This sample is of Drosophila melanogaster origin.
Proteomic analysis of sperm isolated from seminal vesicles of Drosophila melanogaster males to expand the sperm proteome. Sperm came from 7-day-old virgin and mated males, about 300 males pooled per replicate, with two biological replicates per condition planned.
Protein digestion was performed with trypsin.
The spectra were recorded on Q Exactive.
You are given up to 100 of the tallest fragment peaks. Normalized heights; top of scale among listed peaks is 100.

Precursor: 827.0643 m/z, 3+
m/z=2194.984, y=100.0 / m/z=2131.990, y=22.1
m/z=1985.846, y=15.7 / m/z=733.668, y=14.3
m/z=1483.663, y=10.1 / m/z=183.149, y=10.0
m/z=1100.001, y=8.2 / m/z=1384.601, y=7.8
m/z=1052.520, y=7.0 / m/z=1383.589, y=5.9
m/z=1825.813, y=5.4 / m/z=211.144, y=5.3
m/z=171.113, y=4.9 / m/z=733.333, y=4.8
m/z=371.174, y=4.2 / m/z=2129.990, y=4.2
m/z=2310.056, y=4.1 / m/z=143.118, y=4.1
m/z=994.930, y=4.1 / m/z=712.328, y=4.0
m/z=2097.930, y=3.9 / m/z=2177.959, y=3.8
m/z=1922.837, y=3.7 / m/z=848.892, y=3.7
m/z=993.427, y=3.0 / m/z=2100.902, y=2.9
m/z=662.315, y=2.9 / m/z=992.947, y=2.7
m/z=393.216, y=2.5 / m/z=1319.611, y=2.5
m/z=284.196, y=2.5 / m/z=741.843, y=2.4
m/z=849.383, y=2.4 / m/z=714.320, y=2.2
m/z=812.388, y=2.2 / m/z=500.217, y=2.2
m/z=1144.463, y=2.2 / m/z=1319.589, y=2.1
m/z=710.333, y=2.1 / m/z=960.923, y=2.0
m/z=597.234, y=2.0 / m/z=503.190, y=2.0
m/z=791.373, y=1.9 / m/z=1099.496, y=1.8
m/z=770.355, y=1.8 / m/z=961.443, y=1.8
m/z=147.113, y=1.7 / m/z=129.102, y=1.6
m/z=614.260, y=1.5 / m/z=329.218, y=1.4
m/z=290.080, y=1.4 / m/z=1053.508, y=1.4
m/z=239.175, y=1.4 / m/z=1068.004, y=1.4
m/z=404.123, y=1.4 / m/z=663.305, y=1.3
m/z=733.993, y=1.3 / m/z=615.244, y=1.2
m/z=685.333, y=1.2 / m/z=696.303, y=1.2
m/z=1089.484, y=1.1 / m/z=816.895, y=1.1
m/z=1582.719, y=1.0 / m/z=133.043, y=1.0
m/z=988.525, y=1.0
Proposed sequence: GLIPLC[Carbamidomethyl]ENVVGC[Carbamidomethyl]N[Deamidated]SFRPGDM[Oxidation]VK
P(correct): 55%
Other possibilities: GLIPLC[Carbamidomethyl]EN[Deamidated]VVGC[Carbamidomethyl]NSFRPGDM[Oxidation]VK - 40%
The fragments leave the site open.
Species: Drosophila melanogaster
Peak annotations for the first candidate:
- y19-64, 2131.990
- y17, 1985.846
- y13, 1483.663
- y12, 1384.601
- y9, 1052.520
- y16, 1825.813
- b2, 171.113
- y13-18(2+), 733.333
- internal PLC[Carbamidomethyl], 371.174
- a2, 143.118
- y19-18, 2177.959
- y15(2+), 848.892
- y17(2+), 993.427
- y6, 662.315
- y3, 393.216
- b3, 284.196
- internal PLC[Carbamidomethyl]E, 500.217
- internal C[Carbamidomethyl]ENV, 503.190
- y20(3+), 770.355
- y1, 147.113
- y1-18, 129.102
- internal PLC[Carbamidomethyl]EN, 614.260
- y3-64, 329.218
- internal C[Carbamidomethyl]EN, 404.123
- y19-18(2+), 1089.484
- y15-64(2+), 816.895
- y14, 1582.719
- immonium C(cam), 133.043
- y9-64, 988.525